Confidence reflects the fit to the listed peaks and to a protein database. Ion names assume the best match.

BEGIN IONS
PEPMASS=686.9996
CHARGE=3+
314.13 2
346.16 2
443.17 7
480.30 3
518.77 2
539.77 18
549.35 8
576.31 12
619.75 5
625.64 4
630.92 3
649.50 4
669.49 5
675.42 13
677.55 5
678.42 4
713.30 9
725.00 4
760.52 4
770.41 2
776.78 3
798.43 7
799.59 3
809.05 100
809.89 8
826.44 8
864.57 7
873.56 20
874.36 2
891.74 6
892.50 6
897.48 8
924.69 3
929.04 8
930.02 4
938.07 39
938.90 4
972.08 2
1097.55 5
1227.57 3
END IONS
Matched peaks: {"y11++": 675.42, "y12++ +V": 725.00, "y13++ +A": 760.52, "y14++ +P": 809.05, "y14+++": 539.77, "y15++ +E": 873.56, "y16++ +E": 938.07, "b3 +ALE": 314.13, "b4 +E": 443.17, "y15-H2O++": 864.57, "y16-H2O++": 929.04}
Interpretation: ALEEPAVDM[Oxidation]LHTVTDM[Oxidation]VR [0.40] / ALEEPAVDM[Oxidation]LH[Oxidation]TVTDMVR [0.35]
Same sequence; the site is what is uncertain.
Neutral mass: 2057.977 Da

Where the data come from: This one is from Homo sapiens. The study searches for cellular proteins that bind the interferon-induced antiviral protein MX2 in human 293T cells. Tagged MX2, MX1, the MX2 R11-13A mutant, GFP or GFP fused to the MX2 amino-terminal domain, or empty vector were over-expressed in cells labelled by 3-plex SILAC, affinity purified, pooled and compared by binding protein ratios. Conditions of this sample: strain: 293T; material: cell lysate; extract: streptavidin affinity purification. Digestion protease: trypsin. The mass spectrometer used for acquisition was LTQ Orbitrap Velos. Fragments were measured at unit resolution, so match them within 0.5 m/z.